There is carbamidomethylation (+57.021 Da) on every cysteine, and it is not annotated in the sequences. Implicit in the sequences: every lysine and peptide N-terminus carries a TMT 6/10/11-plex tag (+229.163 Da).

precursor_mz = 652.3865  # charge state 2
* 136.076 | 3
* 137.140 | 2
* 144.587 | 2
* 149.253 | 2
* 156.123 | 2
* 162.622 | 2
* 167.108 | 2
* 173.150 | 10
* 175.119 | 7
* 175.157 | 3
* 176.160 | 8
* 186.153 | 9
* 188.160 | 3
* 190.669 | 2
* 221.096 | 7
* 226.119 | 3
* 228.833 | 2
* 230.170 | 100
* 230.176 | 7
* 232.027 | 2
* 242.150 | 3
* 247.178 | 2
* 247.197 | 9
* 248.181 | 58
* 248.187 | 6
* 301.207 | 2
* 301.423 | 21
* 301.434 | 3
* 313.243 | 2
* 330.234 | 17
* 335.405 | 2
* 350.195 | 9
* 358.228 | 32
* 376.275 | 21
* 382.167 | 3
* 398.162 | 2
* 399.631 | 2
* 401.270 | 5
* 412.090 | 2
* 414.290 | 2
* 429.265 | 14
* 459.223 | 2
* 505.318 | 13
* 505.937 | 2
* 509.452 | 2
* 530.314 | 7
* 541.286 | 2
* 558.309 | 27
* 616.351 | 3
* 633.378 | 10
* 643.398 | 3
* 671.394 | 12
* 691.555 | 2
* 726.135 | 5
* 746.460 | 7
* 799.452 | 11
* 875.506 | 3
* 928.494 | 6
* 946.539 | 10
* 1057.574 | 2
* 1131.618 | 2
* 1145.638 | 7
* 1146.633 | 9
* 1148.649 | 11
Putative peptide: QAELQEK
Assignment confidence: high, 99%
PTMs: only the fixed ones
Chemical formula: C51[13C]8H100N12[15N]2O18
Theoretical neutral mass: 1302.7549 Da
Precursor mass error: +2.7 ppm
Share of listed intensity explained: 56%
Cleavages seen: 6 of 6
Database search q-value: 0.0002
Organism: Mus musculus
Labelled peaks: 376.275 is y1; 505.318 is y2; 633.378 is y3; 746.460 is y4; 875.506 is y5; 946.539 is y6; 358.228 is b1; 429.265 is b2; 558.309 is b3; 671.394 is b4; 799.452 is b5; 928.494 is b6; 616.351 is y3-NH3; 541.286 is b3-NH3; 330.234 is a1; 401.270 is a2; 530.314 is a3; 643.398 is a4; 230.170 is tag ion

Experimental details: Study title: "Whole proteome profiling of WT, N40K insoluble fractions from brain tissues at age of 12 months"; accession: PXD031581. Derived from Mus musculus. Protease used: trypsin. How were the spectra acquired? On Q Exactive HF, using HCD.